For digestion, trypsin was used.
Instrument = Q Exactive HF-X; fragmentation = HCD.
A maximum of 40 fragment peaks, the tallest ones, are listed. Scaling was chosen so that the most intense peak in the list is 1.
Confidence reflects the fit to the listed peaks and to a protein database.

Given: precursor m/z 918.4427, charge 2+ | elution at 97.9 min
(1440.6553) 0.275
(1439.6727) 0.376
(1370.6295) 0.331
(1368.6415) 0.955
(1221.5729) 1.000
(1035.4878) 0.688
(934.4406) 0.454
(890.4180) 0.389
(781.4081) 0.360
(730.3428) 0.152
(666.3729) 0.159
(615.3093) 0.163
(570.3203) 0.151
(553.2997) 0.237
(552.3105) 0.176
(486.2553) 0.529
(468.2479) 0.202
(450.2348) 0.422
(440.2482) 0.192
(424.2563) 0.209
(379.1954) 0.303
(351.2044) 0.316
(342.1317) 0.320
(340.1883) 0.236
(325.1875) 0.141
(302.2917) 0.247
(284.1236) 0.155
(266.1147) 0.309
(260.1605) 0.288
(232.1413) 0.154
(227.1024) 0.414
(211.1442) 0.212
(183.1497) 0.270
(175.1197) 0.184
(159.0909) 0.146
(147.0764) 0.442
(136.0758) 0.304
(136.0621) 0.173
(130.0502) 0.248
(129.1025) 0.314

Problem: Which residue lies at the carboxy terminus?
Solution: Arginine, i.e. R.

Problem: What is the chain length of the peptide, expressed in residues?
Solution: Length: 16 residues.

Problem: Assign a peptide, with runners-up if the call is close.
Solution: EGPLAFWTGFTAYYGR (prob. 0.99)

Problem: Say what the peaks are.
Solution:
- immonium Y, 136.08
- immonium W, 159.09
- y1, 175.12
- internal PL-CO, 183.15
- internal PL, 211.14
- y2, 232.14
- b3-H2O, 266.11
- b3, 284.12
- b4-H2O, 379.20
- a5, 440.25
- b5-H2O, 450.23
- b5, 468.25
- b6, 615.31
- y6, 730.34
- y8, 934.44
- y9, 1035.49
- y10, 1221.57
- y11, 1368.64
- y12, 1439.67

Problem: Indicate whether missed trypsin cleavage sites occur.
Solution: Missed sites: 0.

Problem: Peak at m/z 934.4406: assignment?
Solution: mz=934.4406; ion=y8; description=the last 8 residues (GFTAYYGR), charge 1+

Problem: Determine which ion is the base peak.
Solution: It is y10 at m/z 1221.5729: the last 10 residues (WTGFTAYYGR), charge 1+.

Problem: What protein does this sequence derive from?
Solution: Oxoglutarate/malate translocator (Esi_0206_0009, D8LI74), residues 264 to 279.